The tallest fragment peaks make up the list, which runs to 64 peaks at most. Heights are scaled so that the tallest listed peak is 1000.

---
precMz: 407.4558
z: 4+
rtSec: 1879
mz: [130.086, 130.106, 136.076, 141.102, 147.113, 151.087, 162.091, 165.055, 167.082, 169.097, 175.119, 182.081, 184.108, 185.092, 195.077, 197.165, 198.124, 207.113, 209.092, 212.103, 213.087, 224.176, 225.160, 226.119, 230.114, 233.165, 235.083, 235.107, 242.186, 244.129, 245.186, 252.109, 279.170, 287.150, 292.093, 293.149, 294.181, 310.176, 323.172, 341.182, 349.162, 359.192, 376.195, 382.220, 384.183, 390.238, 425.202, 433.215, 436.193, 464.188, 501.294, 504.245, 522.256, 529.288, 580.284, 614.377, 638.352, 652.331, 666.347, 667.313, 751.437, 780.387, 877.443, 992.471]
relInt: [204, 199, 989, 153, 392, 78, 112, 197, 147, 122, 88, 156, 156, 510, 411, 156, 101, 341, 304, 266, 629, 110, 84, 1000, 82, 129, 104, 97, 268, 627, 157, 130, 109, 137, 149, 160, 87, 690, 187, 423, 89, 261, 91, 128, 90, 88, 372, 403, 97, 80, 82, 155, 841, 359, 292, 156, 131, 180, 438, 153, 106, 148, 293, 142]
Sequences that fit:
- DPNHFRPAGLPDKY: confident
PTMs: none | Elemental formula: C74H107N21O21 | Calculated mass: 1625.7950 Da | Bonds covered: 8 of 13 | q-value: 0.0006 | From protein: Serum amyloid A protein (LOC102150143, F6ZPQ6) | Residues: 115-128 | Organism: Equus caballus | Measured neutral mass: 1625.794 Da | Stretches of unproven order: D1-P2, N3-H4, F5-R6, P7-G9
Fragment assignments:
  226.119 int(PAG)
  136.076 Y immonium
  522.256 y4
  310.176 y2
  213.087 b2
  185.092 a2
  341.182 int(PDK)
  195.077 b2-H2O
  425.202 y3
  652.331 int(PNHFR)
  293.149 y2-NH3
  182.081 y1
  504.245 y4-H2O
  992.471 b9
  382.220 int(RPAG)
  436.193 a4
  384.183 b6^2
  349.162 int(PNH)
  464.188 b4

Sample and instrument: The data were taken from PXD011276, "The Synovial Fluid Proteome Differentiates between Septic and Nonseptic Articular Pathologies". The sample was prepared from Equus caballus. Sample conditions: material: synovial fluid; health: healthy; collection: post mortem, abattoir; extract: ProteoMiner low-abundance protein enrichment, on-bead tryptic digest. Proteins were subjected to digestion with trypsin. Measurements were performed with Q Exactive as the instrument.